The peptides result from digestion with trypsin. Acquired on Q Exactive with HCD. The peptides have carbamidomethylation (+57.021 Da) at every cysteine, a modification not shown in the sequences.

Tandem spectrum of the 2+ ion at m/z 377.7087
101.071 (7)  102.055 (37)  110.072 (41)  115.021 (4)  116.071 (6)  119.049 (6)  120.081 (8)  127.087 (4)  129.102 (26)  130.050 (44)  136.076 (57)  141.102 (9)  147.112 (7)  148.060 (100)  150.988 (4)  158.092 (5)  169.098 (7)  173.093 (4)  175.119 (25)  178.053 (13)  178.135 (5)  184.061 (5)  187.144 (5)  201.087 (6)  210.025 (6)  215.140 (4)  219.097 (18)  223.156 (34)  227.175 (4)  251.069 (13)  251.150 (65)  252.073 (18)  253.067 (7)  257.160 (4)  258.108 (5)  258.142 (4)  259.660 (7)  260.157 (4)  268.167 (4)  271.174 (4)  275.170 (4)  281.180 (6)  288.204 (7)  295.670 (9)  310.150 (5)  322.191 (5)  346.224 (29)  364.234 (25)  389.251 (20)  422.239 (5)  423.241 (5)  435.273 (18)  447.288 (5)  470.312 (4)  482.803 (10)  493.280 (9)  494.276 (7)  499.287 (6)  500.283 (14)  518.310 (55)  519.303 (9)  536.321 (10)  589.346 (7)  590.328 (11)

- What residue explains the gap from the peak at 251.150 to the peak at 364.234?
  Taking the difference yields 113.084, in agreement with leucine or isoleucine (L/I), residue mass 113.084.

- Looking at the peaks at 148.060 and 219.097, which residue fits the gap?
  The interval measures 71.037 and matches alanine (A), residue mass 71.037.

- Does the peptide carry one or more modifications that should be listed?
  No, nothing to report.

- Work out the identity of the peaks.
  imm. E 102.055 | imm. H 110.072 | y1-H2O 130.050 | y1 148.060 | int. AT 173.093 | y2-H2O 201.087 | y2 219.097 | a2 223.156 | int. LL 227.175 | b2 251.150 | b5-H2O²⁺ 259.660 | b3-H2O 346.224 | b3 364.234 | b4 435.273 | b5-H2O 518.310 | b5 536.321 | b6-H2O 589.346

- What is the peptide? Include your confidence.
  HLLATAE, probable

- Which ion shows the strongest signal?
  m/z 148.060 corresponds to y1, i.e. the last residue (E), charge 1+.

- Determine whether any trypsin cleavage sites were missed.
  It has none.